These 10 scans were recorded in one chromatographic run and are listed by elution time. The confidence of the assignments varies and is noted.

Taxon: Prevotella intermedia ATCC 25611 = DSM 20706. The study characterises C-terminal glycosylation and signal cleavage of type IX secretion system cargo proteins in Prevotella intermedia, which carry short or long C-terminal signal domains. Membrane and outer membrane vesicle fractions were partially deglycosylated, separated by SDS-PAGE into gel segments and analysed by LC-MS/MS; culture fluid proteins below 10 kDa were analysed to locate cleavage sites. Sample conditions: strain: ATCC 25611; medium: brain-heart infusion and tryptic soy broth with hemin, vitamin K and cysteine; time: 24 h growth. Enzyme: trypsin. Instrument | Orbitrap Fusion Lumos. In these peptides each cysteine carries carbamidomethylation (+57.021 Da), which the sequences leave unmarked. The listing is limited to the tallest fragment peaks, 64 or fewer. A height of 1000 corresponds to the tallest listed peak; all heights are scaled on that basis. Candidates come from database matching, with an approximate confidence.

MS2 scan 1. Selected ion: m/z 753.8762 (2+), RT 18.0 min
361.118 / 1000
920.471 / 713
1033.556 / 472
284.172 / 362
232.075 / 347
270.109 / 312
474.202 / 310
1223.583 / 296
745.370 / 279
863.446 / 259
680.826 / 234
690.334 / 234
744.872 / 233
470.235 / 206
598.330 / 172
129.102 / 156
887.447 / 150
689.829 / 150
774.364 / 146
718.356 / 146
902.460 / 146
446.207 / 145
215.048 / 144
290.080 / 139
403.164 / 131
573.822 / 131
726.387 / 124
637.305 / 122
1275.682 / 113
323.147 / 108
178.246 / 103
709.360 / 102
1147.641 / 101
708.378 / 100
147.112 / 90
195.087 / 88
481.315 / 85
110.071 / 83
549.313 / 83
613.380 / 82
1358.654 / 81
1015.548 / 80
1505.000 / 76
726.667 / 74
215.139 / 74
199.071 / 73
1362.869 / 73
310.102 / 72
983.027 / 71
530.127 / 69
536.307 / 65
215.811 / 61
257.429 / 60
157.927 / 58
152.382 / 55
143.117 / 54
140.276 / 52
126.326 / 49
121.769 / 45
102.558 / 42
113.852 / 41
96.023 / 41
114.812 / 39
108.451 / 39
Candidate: ACEILGHQKGEHK - 99%
Measured neutral mass: 1505.738 Da
Fragment annotation: 361.12 -> b3 | 920.47 -> y8 | 1033.56 -> y9 | 284.17 -> y2 | 232.08 -> b2 | 474.20 -> b4 | 1223.58 -> b11 | 745.37 -> parent-17^2 | 863.45 -> y7 | 680.83 -> b12^2 | 744.87 -> parent-18^2 | 470.24 -> y4 | 598.33 -> y5 | 129.10 -> y1-18 | 718.36 -> y12^2 | 902.46 -> y8-18 | 446.21 -> b8-18^2 | 290.08 -> int. CE | 403.16 -> int. CEI | 573.82 -> y10^2 | 726.39 -> y6 | 1275.68 -> y11 | 323.15 -> int. GHQ | 709.36 -> y6-17 | 708.38 -> y6-18 | 147.11 -> y1 | 195.09 -> int. GH | 110.07 -> imm(H) | 1015.55 -> y9-18

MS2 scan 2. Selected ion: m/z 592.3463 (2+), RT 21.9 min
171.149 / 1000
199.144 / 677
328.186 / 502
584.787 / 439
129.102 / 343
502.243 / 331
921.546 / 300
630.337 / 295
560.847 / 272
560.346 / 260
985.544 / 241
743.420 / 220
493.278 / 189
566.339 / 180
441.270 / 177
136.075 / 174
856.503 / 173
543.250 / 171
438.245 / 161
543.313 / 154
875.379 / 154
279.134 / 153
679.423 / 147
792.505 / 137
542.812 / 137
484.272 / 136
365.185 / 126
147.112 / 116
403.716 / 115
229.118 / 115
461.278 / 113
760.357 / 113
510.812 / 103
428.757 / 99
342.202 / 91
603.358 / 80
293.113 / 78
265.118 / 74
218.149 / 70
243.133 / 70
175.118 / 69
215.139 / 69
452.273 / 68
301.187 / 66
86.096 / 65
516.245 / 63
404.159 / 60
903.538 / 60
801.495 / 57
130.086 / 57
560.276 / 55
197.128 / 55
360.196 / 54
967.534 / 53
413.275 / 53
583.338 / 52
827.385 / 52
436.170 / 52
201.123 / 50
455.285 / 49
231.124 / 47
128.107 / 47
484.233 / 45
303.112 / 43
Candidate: VVELIKHM(ox)AK - 99%
Measured neutral mass: 1182.678 Da
Fragment annotation: 171.15 -> a2 | 199.14 -> b2 | 328.19 -> b3 | 129.10 -> y1-18 | 502.24 -> y4 | 921.55 -> y8-64 | 630.34 -> y5 | 560.85 -> parent-64^2 iso1 | 560.35 -> parent-64^2 | 985.54 -> y8 | 743.42 -> y6 | 493.28 -> y8^2 | 566.34 -> y5-64 | 441.27 -> b4 | 856.50 -> y7 | 438.25 -> y4-64 | 543.31 -> y9^2 iso1 | 679.42 -> y6-64 | 792.51 -> y7-64 | 542.81 -> y9^2 | 484.27 -> y8-18^2 | 365.19 -> y3 | 147.11 -> y1 | 229.12 -> int. VE | 461.28 -> y8-64^2 | 510.81 -> y9-64^2 | 428.76 -> y7^2 | 342.20 -> int. VEL | 218.15 -> y2 | 243.13 -> int. EL | 215.14 -> int. EL-28 | 301.19 -> y3-64 | 86.10 -> imm(L/I) | 801.50 -> b7-18 | 130.09 -> y1-17 | 967.53 -> y8-18 | 413.28 -> a4 | 583.34 -> parent-18^2 | 201.12 -> y2-17 | 455.29 -> int. VELI | 484.23 -> y4-18

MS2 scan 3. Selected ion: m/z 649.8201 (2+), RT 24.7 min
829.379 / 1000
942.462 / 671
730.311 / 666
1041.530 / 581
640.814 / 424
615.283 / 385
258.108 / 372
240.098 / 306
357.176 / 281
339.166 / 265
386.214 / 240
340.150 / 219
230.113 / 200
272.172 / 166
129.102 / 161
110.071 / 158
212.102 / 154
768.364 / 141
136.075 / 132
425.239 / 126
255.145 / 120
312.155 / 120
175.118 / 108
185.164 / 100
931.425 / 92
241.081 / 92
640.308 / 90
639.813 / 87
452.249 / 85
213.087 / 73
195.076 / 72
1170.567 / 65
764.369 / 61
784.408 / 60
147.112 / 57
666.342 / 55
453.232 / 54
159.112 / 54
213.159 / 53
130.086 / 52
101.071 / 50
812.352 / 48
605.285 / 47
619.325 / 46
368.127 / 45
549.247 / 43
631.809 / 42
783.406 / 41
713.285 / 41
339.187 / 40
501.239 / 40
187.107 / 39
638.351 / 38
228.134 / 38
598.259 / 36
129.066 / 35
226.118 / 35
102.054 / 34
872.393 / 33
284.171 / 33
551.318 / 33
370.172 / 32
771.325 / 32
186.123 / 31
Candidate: QEVIVDNDNPR - 99%
Measured neutral mass: 1297.626 Da
Fragment annotation: 829.38 -> y7 | 942.46 -> y8 | 730.31 -> y6 | 1041.53 -> y9 | 640.81 -> parent-18^2 | 615.28 -> y5 | 258.11 -> b2 | 240.10 -> b2-18 | 357.18 -> b3 | 339.17 -> b3-18 | 386.21 -> y3 | 340.15 -> b3-17 | 230.11 -> a2 | 272.17 -> y2 | 212.10 -> int. NP | 255.15 -> y2-17 | 175.12 -> y1 | 185.16 -> int. VI-28 | 241.08 -> b2-17 | 452.25 -> b4-18 | 1170.57 -> y10 | 666.34 -> b6-18 | 453.23 -> b4-17 | 213.16 -> int. VI | 101.07 -> a1 | 812.35 -> y7-17 | 713.29 -> y6-17 | 501.24 -> y4 | 598.26 -> y5-17 | 102.05 -> imm(E) | 551.32 -> b5-18
Another precursor seems to contribute: YGM(ox)YGAYNSTR [z=2] - 368.13 -> b3 | 640.31 -> y5 | 768.36 -> y7 | 931.43 -> y8

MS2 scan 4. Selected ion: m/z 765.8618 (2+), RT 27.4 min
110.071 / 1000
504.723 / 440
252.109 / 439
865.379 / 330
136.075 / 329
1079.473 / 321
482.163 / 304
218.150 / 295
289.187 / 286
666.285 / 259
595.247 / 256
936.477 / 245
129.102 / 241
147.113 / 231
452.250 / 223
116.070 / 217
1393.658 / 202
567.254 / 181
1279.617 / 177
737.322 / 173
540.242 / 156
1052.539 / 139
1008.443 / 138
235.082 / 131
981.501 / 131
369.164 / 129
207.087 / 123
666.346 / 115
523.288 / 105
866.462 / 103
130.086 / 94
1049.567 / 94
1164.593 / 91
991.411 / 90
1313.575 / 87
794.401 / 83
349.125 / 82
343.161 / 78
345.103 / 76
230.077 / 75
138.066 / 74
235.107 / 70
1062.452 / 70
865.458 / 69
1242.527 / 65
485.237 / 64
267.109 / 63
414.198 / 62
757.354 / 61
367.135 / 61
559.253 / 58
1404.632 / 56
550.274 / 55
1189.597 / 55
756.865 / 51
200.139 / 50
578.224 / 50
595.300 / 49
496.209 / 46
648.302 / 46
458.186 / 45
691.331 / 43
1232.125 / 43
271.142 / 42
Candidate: HNDEIAAQEAYAAK - 99%
Measured neutral mass: 1529.709 Da
Fragment annotation: 110.07 -> imm(H) | 504.72 -> b9^2 | 252.11 -> b2 | 136.08 -> imm(Y) | 1079.47 -> b10 | 218.15 -> y2 | 289.19 -> y3 | 129.10 -> y1-18 | 147.11 -> y1 | 452.25 -> y4 | 1393.66 -> y13 | 1279.62 -> y12 | 540.24 -> b10^2 | 1008.44 -> b9 | 235.08 -> b2-17 | 523.29 -> y5 | 130.09 -> y1-17 | 1164.59 -> y11 | 991.41 -> b9-17 | 1313.58 -> b12 | 349.13 -> b3-18 | 230.08 -> int. ND | 235.11 -> int. AY | 1062.45 -> b10-17 | 1242.53 -> b11 | 757.35 -> parent-17^2 | 367.14 -> b3 | 200.14 -> y2-18 | 496.21 -> b9-17^2 | 271.14 -> int. AAQ

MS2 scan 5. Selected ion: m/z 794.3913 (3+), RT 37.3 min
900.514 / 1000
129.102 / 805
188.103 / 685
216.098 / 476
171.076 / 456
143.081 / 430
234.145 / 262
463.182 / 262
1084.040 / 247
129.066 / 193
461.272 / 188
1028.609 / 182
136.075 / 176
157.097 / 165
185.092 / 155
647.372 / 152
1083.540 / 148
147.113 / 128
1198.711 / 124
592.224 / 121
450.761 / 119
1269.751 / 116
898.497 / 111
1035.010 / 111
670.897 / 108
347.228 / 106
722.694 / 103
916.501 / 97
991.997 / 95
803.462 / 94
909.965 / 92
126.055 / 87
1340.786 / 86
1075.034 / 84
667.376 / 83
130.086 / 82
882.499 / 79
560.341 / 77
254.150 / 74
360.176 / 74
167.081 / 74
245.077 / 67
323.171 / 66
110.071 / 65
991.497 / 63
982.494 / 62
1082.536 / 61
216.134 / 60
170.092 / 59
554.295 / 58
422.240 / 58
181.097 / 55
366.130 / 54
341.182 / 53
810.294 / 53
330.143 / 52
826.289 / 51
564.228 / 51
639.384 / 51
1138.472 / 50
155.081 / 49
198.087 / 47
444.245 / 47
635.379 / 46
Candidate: NTPSYDEWSAGFKPGIAVNLSK - 90%
Measured neutral mass: 2380.152 Da
Fragment annotation: 129.10 -> y1-18 | 188.10 -> a2 | 216.10 -> b2 | 234.15 -> y2 | 463.18 -> int. PSYD | 1084.04 -> y20^2 iso1 | 461.27 -> y4 | 136.08 -> imm(Y) | 1083.54 -> y20^2 | 147.11 -> y1 | 592.22 -> int. PSYDE | 1035.01 -> y19^2 | 347.23 -> y3 | 722.69 -> y20^3 | 992.00 -> y18^2 iso1 | 909.97 -> y17^2 | 1075.03 -> y20-17^2 | 130.09 -> y1-17 | 560.34 -> y5 | 991.50 -> y18^2 | 982.49 -> y18-18^2 | 216.13 -> y2-18 | 366.13 -> int. SYD | 198.09 -> b2-18 | 444.25 -> y4-17

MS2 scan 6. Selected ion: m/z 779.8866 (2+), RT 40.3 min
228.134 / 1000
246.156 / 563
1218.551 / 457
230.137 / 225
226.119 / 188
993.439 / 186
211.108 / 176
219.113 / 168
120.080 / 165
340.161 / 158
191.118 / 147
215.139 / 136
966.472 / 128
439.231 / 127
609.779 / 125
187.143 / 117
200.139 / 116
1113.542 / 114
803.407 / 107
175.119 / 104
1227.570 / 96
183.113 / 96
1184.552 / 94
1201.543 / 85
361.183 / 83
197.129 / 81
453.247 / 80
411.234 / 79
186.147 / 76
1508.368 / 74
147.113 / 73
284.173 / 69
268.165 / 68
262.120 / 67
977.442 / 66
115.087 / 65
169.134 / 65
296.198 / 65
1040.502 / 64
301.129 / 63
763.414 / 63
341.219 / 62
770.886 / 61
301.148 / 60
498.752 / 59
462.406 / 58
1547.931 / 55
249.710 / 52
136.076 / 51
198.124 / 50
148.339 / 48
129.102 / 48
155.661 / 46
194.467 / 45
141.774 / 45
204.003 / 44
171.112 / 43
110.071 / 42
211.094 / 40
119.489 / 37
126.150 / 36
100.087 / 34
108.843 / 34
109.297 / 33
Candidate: AFINFYEQVYHK - 99%
Measured neutral mass: 1557.759 Da
Fragment annotation: 219.11 -> b2 | 120.08 -> imm(F) | 191.12 -> a2 | 966.47 -> y7 | 1113.54 -> y8 | 803.41 -> y6 | 1227.57 -> y9 | 147.11 -> y1 | 284.17 -> y2 | 770.89 -> parent-18^2 | 136.08 -> imm(Y) | 129.10 -> y1-18 | 110.07 -> imm(H)

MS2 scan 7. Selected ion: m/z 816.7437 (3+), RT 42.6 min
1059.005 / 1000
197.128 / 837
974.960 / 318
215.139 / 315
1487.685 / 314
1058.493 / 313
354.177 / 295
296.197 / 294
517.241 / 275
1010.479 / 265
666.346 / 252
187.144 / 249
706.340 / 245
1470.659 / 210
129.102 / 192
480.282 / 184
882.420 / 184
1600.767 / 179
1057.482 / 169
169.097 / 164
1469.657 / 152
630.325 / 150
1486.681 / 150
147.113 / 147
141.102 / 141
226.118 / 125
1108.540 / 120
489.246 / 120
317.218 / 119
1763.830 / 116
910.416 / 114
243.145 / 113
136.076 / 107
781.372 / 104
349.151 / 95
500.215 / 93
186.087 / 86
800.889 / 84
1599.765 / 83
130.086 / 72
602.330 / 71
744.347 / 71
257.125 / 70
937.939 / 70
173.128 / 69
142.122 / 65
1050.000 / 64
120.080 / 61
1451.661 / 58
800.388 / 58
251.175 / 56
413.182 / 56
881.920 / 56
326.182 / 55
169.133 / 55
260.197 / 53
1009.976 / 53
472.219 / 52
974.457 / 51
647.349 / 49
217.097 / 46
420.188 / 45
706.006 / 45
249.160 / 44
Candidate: KGGNM(ox)PCILNAANEIVNEGFRK - 60%
Measured neutral mass: 2447.209 Da
Fragment annotation: 1470.66 -> b14-17 iso1 | 129.10 -> y1-18 | 169.10 -> b2-17 | 1469.66 -> b14-17 | 630.33 -> y11-17^2 | 1486.68 -> b14 | 147.11 -> y1 | 226.12 -> b3-17 | 243.15 -> b3 | 800.89 -> b15^2 iso1 | 1599.77 -> b15 | 130.09 -> y1-17 | 120.08 -> imm(F) | 800.39 -> b15^2

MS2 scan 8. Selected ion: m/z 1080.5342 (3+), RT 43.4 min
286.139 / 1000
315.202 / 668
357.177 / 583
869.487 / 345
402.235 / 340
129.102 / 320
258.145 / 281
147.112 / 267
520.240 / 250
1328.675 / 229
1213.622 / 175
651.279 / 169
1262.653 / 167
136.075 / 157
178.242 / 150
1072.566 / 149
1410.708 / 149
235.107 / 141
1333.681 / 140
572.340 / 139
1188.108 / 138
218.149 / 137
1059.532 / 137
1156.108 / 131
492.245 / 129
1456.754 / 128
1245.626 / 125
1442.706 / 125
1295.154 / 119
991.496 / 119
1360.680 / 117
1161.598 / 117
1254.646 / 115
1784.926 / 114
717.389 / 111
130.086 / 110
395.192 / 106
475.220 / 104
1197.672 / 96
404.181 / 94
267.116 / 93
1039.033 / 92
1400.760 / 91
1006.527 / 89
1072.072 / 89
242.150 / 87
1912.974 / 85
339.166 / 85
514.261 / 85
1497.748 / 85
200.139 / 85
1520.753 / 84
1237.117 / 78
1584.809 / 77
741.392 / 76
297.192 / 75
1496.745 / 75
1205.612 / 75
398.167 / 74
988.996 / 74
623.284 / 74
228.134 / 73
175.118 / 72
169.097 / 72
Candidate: DGLAYMVDGNKVQSLQGSDM(ox)ARW(ox)LGLSPAK - 90%
Measured neutral mass: 3238.581 Da
Fragment annotation: 286.14 -> b3 | 315.20 -> y3 | 357.18 -> b4 | 869.49 -> y8-18 | 402.24 -> y4 | 129.10 -> y1-18 | 258.15 -> a3 | 147.11 -> y1 | 520.24 -> b5 | 1328.68 -> y25-64^2 | 1213.62 -> y23-64^2 | 651.28 -> b6 | 136.08 -> imm(Y) | 235.11 -> int. AY | 572.34 -> y6 | 1188.11 -> y22^2 | 218.15 -> y2 | 1156.11 -> y22-64^2 | 492.25 -> a5 | 1456.75 -> y14-64 | 1245.63 -> y23^2 | 1295.15 -> y24^2 | 1360.68 -> y25^2 | 1784.93 -> y17-64 | 130.09 -> y1-17 | 1197.67 -> y11-64 | 242.15 -> int. LQ | 339.17 -> b4-18 | 200.14 -> y2-18 | 1520.75 -> y14 | 1237.12 -> y23-17^2 | 1584.81 -> y15-64 | 297.19 -> y3-18 | 989.00 -> y18^2 | 623.28 -> a6 | 228.13 -> int. VQ | 169.10 -> int. PA

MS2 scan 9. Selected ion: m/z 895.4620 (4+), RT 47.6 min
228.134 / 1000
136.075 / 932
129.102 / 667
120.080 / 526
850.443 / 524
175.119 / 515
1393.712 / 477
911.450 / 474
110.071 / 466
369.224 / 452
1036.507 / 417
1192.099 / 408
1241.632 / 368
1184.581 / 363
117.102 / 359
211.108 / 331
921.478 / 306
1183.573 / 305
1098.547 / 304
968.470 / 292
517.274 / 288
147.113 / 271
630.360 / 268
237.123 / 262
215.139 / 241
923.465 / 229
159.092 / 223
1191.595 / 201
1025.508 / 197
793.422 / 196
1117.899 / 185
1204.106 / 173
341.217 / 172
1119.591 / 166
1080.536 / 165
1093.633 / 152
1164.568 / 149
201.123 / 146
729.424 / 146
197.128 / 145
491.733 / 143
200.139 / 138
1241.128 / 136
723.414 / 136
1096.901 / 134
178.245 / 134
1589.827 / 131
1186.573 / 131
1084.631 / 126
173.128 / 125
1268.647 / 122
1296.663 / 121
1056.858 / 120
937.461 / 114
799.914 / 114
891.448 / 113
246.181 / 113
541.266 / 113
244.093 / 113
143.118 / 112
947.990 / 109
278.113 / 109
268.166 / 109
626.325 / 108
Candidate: VQLAYNENLKDLLHHHM(ox)LPLFDAGYINIDR - 90%
Measured neutral mass: 3577.819 Da
Fragment annotation: 228.13 -> b2 | 136.08 -> imm(Y) | 120.08 -> imm(F) | 850.44 -> y7 | 175.12 -> y1 | 1393.71 -> y12 | 110.07 -> imm(H) | 1036.51 -> y9 | 1184.58 -> y10 iso1 | 211.11 -> b2-17 | 921.48 -> y8 | 1183.57 -> y10 | 517.27 -> y4 | 630.36 -> y5 | 793.42 -> y6 | 1117.90 -> y28^3 | 341.22 -> b3 | 1080.54 -> y18-18^2 | 200.14 -> a2 | 1589.83 -> y14-64 | 1296.66 -> y11 | 244.09 -> int. NE | 278.11 -> int. YN

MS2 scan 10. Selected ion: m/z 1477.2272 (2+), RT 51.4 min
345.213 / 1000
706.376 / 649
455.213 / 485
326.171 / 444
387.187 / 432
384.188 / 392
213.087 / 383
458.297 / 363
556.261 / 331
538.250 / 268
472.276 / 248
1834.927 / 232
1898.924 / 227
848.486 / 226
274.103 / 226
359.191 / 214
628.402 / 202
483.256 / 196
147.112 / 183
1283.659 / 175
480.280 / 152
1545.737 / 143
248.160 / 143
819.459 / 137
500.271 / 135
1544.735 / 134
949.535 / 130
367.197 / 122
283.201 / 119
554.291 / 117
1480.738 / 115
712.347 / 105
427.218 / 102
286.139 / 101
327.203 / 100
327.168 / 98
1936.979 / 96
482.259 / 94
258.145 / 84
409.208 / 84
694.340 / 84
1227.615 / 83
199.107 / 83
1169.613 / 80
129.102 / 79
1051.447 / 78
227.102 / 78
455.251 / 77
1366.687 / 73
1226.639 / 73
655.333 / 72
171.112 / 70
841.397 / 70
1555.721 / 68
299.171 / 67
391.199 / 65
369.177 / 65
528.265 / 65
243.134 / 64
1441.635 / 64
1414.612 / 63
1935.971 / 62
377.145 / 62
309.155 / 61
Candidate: ITDGLPDLETPSGINM(ox)GGGYTGYGILPTK - 99%
Measured neutral mass: 2952.440 Da
Fragment annotation: 345.21 -> y3 | 455.21 -> int. PDLE | 326.17 -> int. LPD | 387.19 -> b4 | 458.30 -> y4 | 556.26 -> int. PDLET | 472.28 -> a5 | 1834.93 -> y19-64 | 1898.92 -> y19 | 848.49 -> y8 | 274.10 -> int. TDG | 359.19 -> a4 | 628.40 -> y6 | 147.11 -> y1 | 1283.66 -> y13 | 1545.74 -> y15 iso1 | 248.16 -> y2 | 500.27 -> b5 | 1544.74 -> y15 | 949.54 -> y9 | 1480.74 -> y15-64 | 712.35 -> b7 | 286.14 -> int. DGL | 327.20 -> y3-18 | 1936.98 -> y20-64 iso1 | 482.26 -> b5-18 | 258.15 -> int. SGI | 694.34 -> b7-18 | 1169.61 -> y11 | 129.10 -> y1-18 | 1226.64 -> y12 | 391.20 -> int. GYGI | 369.18 -> b4-18 | 1935.97 -> y20-64